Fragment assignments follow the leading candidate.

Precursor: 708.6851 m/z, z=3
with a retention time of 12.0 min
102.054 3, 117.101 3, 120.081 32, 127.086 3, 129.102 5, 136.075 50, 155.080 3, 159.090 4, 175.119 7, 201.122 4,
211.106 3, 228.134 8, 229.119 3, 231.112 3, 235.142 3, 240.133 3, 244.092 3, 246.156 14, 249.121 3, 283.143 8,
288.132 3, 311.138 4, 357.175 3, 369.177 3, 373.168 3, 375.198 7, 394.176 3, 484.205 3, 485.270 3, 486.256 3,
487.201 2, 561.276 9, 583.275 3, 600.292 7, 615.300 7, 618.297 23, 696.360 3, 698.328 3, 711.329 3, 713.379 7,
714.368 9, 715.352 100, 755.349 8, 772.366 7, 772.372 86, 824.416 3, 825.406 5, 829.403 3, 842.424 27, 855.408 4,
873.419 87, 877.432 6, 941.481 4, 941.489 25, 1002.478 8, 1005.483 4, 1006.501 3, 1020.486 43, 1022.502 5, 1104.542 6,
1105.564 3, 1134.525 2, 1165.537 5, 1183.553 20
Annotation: 102.054 [imm(E)], 120.081 [imm(F)], 127.086 [internal GP-CO], 136.075 [imm(Y)], 155.080 [internal GP], 159.090 [imm(W)], 175.119 [y1], 201.122 [internal DI-CO], 211.106 [b2-NH3], 228.134 [b2], 229.119 [internal DI], 231.112 [internal FT-H2O], 246.156 [y2], 249.121 [internal FT], 283.143 [internal YF-CO], 311.138 [internal YF], 373.168 [internal KED], 375.198 [y3], 485.270 [b4], 486.256 [internal KEDI], 487.201 [internal EDIE], 561.276 [y4], 583.275 [b5-NH3], 600.292 [b5], 618.297 [y5], 696.360 [b6-NH3], 698.328 [y6-NH3], 713.379 [b6], 715.352 [y6], 755.349 [y7-NH3], 772.372 [y7], 824.416 [b7-H2O], 842.424 [b7], 855.408 [y8-H2O], 873.419 [y8], 941.489 [b8], 1002.478 [y9-H2O], 1020.486 [y9], 1165.537 [y10-H2O], 1183.553 [y10]
Suggested sequence: VQKEDIEVYFTGPGWEAR
Match probability: 99%
Explained intensity: 87%
Bonds covered: 15 of 17
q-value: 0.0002
Neutral mass: 2123.033 Da

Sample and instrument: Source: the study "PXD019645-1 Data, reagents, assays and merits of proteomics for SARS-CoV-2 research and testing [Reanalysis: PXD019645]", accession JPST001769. Protein digestion was performed with trypsin. The data come from Orbitrap Fusion Lumos.